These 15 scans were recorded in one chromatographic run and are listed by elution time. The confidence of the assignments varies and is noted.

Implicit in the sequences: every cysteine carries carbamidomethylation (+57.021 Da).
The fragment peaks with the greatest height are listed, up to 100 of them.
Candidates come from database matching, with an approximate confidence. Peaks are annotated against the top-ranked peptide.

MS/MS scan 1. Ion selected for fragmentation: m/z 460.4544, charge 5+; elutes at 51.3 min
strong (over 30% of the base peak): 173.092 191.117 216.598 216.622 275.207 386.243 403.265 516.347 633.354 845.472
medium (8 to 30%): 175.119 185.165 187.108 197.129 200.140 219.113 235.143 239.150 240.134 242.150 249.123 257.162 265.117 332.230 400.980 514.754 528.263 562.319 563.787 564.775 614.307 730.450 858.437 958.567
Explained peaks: 275.207 y2; 403.265 y3; 516.347 y4; 730.450 y6; 845.472 y7; 173.092 b2; 564.775 b10(2+); 614.307 b11(2+); 386.243 y3-17; 242.150 internal IQ; 257.162 internal QK
Suggested sequence: TAADNKNIHYVIIDDVIQKK
Confidence: 90%
Mods: none | Calculated monoisotopic mass: 2297.2379 Da | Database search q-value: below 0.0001

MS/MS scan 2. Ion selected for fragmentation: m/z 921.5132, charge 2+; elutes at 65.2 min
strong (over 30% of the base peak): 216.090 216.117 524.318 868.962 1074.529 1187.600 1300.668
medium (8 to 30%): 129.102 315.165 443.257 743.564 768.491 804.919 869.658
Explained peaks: 1074.529 y10; 1187.600 y11; 1300.668 y12; 315.165 b3; 443.257 b4; 768.491 b7; 129.102 y1-18; 524.318 b5-18
Suggested sequence: KADKVLIGGGMTYTFLK
Confidence: 90%
Mods: none | Calculated monoisotopic mass: 1841.0121 Da | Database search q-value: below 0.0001

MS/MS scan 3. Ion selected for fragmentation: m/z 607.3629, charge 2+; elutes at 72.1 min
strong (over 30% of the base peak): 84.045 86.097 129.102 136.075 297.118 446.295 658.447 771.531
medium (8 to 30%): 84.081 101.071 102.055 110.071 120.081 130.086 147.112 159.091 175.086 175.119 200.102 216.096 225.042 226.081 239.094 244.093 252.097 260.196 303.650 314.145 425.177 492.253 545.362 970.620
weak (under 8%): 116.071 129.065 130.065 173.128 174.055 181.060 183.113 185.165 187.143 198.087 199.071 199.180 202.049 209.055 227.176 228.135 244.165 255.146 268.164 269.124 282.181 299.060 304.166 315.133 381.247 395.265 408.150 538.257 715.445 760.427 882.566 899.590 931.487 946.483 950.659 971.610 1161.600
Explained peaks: 147.112 y1; 260.196 y2; 446.295 y4; 545.362 y5; 658.447 y6; 771.531 y7; 899.590 y8; 970.620 y9; 244.093 b2; 315.133 b3; 129.102 y1-18; 130.086 y1-17; 882.566 y8-17; 226.081 b2-18; 297.118 b3-18; 425.177 b4-18; 538.257 b5-18; 102.055 a1; 216.096 a2; 199.180 internal IL-28; 200.102 internal AQ; 227.176 internal IL; 314.145 internal NAQ; 84.045 imm. E-18; 84.081 imm. K-17; 86.097 imm. L/I; 101.071 imm. Q
Suggested sequence: ENAQILVSVLK
Confidence: 99%
Mods: none | Calculated monoisotopic mass: 1212.7078 Da | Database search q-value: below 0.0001

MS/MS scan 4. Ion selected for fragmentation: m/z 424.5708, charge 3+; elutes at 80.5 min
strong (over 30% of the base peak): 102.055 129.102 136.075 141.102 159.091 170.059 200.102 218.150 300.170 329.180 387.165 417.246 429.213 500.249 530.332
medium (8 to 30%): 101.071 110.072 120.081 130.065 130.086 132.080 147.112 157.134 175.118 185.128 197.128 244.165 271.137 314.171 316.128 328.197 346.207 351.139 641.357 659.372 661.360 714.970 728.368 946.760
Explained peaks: 147.112 y1; 218.150 y2; 346.207 y3; 417.246 y4; 530.332 y5; 659.372 y6; 300.170 b2; 429.213 b3; 500.249 b4; 129.102 y1-18; 130.086 y1-17; 328.197 y3-18; 329.180 y3-17; 641.357 y6-18; 157.134 internal AL-28; 185.128 internal AL; 200.102 internal AQ; 271.137 internal AQA; 314.171 internal EAL; 316.128 internal WE; 387.165 internal WEA; 101.071 imm. Q; 102.055 imm. E; 159.091 imm. W
Suggested sequence: IWEALELAQAK
Confidence: 99%
Mods: none | Calculated monoisotopic mass: 1270.6921 Da | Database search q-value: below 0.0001

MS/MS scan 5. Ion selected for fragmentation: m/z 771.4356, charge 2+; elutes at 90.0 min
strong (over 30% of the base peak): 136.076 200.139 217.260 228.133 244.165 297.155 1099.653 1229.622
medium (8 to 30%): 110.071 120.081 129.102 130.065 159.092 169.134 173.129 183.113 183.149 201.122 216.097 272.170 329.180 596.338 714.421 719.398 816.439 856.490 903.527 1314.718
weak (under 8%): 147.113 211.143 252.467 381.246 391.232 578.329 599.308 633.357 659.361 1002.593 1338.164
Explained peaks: 147.113 y1; 244.165 y2; 391.232 y3; 719.398 y6; 903.527 y8; 1002.593 y9; 1099.653 y10; 1314.718 y12; 714.421 y13(2+); 228.133 b2; 129.102 y1-18; 297.155 b3-18; 200.139 a2; 173.129 internal LS-28; 183.113 internal LS-18; 201.122 internal LS; 216.097 internal SQ; 329.180 internal LSQ; 381.246 internal PVAI; 596.338 internal PVAISQ; 120.081 imm. F
Suggested sequence: NLSQPVAISQLFPK
Confidence: 99%
Mods: none | Calculated monoisotopic mass: 1540.8613 Da | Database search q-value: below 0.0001

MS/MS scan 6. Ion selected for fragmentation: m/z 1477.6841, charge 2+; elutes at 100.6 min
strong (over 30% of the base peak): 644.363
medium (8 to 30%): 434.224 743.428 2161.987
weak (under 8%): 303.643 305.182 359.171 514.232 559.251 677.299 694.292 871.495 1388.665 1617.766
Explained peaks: 305.182 y3; 434.224 y4; 644.363 y6; 743.428 y7; 871.495 y9; 1388.665 y14; 1617.766 y16; 559.251 b6; 359.171 internal PFN
Suggested sequence: VGMEAAYAPFNWTQDNSSNGAVPIEGTK
Confidence: 90%
Mods: none | Calculated monoisotopic mass: 2953.3552 Da | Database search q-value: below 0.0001

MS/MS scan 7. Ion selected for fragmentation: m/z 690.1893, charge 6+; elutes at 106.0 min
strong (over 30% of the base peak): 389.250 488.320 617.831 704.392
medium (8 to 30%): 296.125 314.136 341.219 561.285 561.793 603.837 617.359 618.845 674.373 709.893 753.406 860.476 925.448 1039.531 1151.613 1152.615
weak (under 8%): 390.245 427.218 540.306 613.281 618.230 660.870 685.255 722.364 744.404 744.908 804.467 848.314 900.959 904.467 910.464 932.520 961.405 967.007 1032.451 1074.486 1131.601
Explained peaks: 389.250 y3; 488.320 y4; 617.359 y5; 704.392 y6; 860.476 y8; 1131.601 y11; 561.285 b10(2+); 617.831 b11(2+); 674.373 b12(2+); 709.893 b13(2+); 753.406 b14(2+); 910.464 b25(3+); 744.404 b14-18(2+); 900.959 b17-18(2+); 296.125 internal PDT-18; 314.136 internal PDT; 427.218 internal PDTL; 540.306 internal PDTLI; 744.908 b14-18(2+) iso1
Suggested sequence: KSVRHPETGEIIASPDTLITEDMAHYIAEAGVSEVTIR
Confidence: 90%
Mods: none | Calculated monoisotopic mass: 4135.0896 Da | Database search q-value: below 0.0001

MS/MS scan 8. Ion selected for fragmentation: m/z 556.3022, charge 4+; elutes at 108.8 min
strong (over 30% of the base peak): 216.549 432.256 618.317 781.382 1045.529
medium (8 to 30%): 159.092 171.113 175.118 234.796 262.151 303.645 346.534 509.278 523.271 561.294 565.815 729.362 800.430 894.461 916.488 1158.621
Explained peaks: 175.118 y1; 262.151 y2; 432.256 y4; 561.294 y5; 618.317 y6; 781.382 y7; 894.461 y8; 171.113 b2
Suggested sequence: VAPPFKEAFVEIIYGEGISR
Confidence: 90%
Mods: none | Calculated monoisotopic mass: 2221.1783 Da | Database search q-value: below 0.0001

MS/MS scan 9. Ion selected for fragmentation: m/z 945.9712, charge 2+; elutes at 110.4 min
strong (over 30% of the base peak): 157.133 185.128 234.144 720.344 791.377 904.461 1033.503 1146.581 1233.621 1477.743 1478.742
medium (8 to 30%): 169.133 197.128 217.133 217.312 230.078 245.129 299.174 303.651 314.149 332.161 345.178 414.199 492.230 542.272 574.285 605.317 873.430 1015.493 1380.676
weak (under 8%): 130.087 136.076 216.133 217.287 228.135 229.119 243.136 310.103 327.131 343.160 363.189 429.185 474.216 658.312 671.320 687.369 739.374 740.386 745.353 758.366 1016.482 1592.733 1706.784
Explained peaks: 234.144 y2; 363.189 y3; 492.230 y4; 605.317 y5; 720.344 y6; 791.377 y7; 904.461 y8; 1033.503 y9; 1146.581 y10; 1233.621 y11; 1380.676 y12; 1477.743 y13; 739.374 y13(2+); 1706.784 y15; 185.128 b2; 299.174 b3; 414.199 b4; 658.312 b6; 745.353 b7; 130.087 y1-17; 216.133 y2-18; 345.178 y3-18; 474.216 y4-18; 1015.493 y9-18; 1016.482 y9-17; 157.133 a2; 217.133 internal PF-28; 228.135 internal IN; 229.119 internal DL; 230.078 internal ND; 243.136 internal IE; 245.129 internal PF; 314.149 internal PFS-18; 327.131 internal NDP; 332.161 internal PFS; 343.160 internal IND; 574.285 internal PFSIE; 687.369 internal PFSIEL; 1478.742 y13 iso1
Suggested sequence: AINDPFSIELADLEESK
Confidence: 99%
Mods: none | Calculated monoisotopic mass: 1889.9258 Da | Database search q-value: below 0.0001

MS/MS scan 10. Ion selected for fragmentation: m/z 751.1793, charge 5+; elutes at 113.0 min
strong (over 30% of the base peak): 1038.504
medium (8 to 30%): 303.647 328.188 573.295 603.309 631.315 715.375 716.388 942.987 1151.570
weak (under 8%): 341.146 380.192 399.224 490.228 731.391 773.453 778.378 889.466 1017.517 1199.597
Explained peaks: 631.315 y6; 778.378 y7; 1038.504 y9; 1151.570 y10; 328.188 b3; 399.224 b4; 1017.517 b11; 380.192 internal IHE
Suggested sequence: DVIAAAGYGQAFTHGIGHGIGLDIHEIPYFGNVEGR
Confidence: 60%

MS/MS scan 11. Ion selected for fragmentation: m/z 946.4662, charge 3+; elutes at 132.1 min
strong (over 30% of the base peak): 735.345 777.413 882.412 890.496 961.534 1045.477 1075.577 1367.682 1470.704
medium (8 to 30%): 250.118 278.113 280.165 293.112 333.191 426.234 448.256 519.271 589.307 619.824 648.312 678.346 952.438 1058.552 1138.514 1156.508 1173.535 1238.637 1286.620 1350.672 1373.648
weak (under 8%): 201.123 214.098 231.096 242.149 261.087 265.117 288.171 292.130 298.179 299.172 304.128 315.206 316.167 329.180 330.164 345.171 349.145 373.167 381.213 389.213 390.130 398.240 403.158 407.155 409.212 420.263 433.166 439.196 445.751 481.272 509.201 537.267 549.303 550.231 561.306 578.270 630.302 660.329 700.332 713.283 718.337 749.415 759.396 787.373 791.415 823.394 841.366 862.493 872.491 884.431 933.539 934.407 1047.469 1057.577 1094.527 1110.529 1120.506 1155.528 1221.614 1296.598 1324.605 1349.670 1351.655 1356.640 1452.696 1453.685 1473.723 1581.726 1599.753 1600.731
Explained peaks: 333.191 y2; 519.271 y3; 648.312 y4; 735.345 y5; 882.412 y6; 1045.477 y7; 1173.535 y8; 1286.620 y9; 1373.648 y10; 1470.704 y11; 1599.753 y12; 448.256 b4; 549.303 b5; 678.346 b6; 777.413 b7; 389.213 b7(2+); 890.496 b8; 445.751 b8(2+); 961.534 b9; 481.272 b9(2+); 1075.577 b10; 1238.637 b11; 619.824 b11(2+); 1367.682 b12; 316.167 y2-17; 630.302 y4-18; 1155.528 y8-18; 1156.508 y8-17; 578.270 y8-18(2+); 1452.696 y11-18; 1453.685 y11-17; 1581.726 y12-18; 660.329 b6-18; 759.396 b7-18; 872.491 b8-18; 1058.552 b10-17; 1221.614 b11-17; 1349.670 b12-18; 420.263 a4; 749.415 a7; 933.539 a9; 201.123 internal VT; 231.096 internal TE; 242.149 internal LQ; 250.118 internal NY-28; 265.117 internal YE-28; 278.113 internal NY; 292.130 internal QY; 293.112 internal YE; 299.172 internal LAN; 329.180 internal SLQ; 330.164 internal VTE; 345.171 internal WW-28; 373.167 internal WW; 398.240 internal VLAN; 403.158 internal SEW; 407.155 internal NYE; 426.234 internal PSLQ; 439.196 internal QYF; 550.231 internal FSEW
Suggested sequence: KGYVTEVLANYEPSLQYFSEWWK
Confidence: 99%
Mods: none | Calculated monoisotopic mass: 2836.3748 Da | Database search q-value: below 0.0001

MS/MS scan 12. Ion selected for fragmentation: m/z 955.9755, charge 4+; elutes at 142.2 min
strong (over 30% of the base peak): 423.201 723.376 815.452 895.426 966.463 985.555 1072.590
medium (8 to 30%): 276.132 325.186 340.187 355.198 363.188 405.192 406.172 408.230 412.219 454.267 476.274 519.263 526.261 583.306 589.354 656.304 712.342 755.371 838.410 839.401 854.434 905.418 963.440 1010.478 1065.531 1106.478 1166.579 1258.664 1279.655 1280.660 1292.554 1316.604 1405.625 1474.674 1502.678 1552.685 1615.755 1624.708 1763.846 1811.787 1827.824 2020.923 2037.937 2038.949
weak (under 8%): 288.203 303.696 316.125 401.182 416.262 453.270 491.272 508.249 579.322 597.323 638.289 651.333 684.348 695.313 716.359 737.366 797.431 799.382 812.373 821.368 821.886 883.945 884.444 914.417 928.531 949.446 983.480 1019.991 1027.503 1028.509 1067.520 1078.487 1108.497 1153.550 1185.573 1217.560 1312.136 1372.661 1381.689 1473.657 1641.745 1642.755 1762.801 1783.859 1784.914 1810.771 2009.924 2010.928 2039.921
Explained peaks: 363.188 y3; 476.274 y4; 589.354 y5; 815.452 y7; 408.230 y7(2+); 928.531 y8; 985.555 y9; 1072.590 y10; 1258.664 y11; 276.132 b2; 423.201 b3; 1641.745 b13; 821.368 b13(2+); 1827.824 b14; 914.417 b14(2+); 2037.937 b16; 797.431 y7-18; 883.945 y16-17(2+); 405.192 b3-18; 406.172 b3-17; 519.263 b4-17; 1624.708 b13-17; 812.373 b13-18(2+); 905.418 b14-18(2+); 2020.923 b16-17; 1010.478 b16-18(2+); 316.125 internal NSN; 325.186 internal PLN; 340.187 internal LPE; 355.198 internal SGLP; 412.219 internal PLNS; 453.270 internal LPEI; 526.261 internal PLNSN; 712.342 internal PLNSNW; 2038.949 b16 iso1
Suggested sequence: QFFIGEYEDQDRLWPIPLNSNWSGLPEILSEK
Confidence: 90%
Mods: none | Calculated monoisotopic mass: 3819.8784 Da | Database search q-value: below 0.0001

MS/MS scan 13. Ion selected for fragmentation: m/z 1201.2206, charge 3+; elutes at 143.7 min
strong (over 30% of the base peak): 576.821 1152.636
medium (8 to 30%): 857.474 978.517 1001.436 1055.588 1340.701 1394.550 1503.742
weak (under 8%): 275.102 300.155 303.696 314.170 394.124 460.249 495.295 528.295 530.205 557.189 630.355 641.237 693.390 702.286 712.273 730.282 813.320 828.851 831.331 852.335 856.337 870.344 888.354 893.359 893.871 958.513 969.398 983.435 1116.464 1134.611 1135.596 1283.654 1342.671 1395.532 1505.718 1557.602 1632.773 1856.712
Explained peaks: 460.249 y4; 630.355 y6; 857.474 y9; 958.513 y10; 1055.588 y11; 528.295 y11(2+); 1152.636 y12; 576.821 y12(2+); 1283.654 y13; 1340.701 y14; 1503.742 y15; 1632.773 y16; 300.155 b3; 530.205 b5; 730.282 b7; 831.331 b8; 888.354 b9; 1001.436 b10; 1116.464 b11; 1394.550 b13; 1557.602 b14; 1134.611 y12-18; 1135.596 y12-17; 641.237 b6-18; 712.273 b7-18; 813.320 b8-18; 870.344 b9-18; 983.435 b10-18; 702.286 a7; 314.170 internal EAL; 394.124 internal DYD
Suggested sequence: ELGDDEATGIDYDYVEALEYGMPPTGGLGIGIDR
Confidence: 99%
Mods: none | Calculated monoisotopic mass: 3600.6454 Da | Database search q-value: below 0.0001

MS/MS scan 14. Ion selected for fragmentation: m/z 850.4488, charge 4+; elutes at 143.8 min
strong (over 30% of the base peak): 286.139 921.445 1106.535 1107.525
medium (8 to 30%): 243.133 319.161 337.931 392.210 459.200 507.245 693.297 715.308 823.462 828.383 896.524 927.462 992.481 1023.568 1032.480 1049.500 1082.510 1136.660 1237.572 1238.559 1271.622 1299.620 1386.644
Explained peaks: 392.210 y4; 507.245 y5; 921.445 y9; 992.481 y10; 1049.500 y11; 1106.535 y12; 1237.572 y13; 715.308 b6; 828.383 b7; 927.462 b8; 1032.480 y11-17; 243.133 internal IE; 286.139 internal VAD
Suggested sequence: DLIEEDLVITVADKPVALAGVMGGAATEIDASSK
Confidence: 90%
Mods: none | Calculated monoisotopic mass: 3397.7538 Da | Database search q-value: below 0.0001

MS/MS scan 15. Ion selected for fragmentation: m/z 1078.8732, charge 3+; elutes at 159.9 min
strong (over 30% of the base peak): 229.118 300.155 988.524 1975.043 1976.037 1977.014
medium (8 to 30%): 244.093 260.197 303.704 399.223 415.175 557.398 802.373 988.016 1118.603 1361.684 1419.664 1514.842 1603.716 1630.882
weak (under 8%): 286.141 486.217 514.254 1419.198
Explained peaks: 260.197 y2; 557.398 y5; 1514.842 y13; 1975.043 y17; 988.016 y17(2+); 229.118 b2; 300.155 b3; 399.223 b4; 514.254 b5; 244.093 internal DQ; 286.141 internal AVD; 988.524 y17(2+) iso1; 1976.037 y17 iso1
Suggested sequence: DLAVDAGDQDFLPFTDIEESVREDIALLK
Confidence: 90%
Mods: none | Calculated monoisotopic mass: 3233.5980 Da | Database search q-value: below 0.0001

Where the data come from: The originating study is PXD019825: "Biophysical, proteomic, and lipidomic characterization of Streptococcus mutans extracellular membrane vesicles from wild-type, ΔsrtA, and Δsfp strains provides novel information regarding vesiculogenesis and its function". In terms of species, the sample is from Streptococcus mutans serotype C. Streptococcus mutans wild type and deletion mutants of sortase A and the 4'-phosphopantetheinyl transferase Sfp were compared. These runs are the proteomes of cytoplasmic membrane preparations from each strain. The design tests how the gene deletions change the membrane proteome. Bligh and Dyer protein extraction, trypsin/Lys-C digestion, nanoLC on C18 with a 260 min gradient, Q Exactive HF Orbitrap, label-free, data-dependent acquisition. The sample: material: cytoplasmic membrane; medium: Terleckyj defined medium; genotype: srtA deletion. The peptides come from proteins digested with trypsin. Instrument | Q Exactive HF.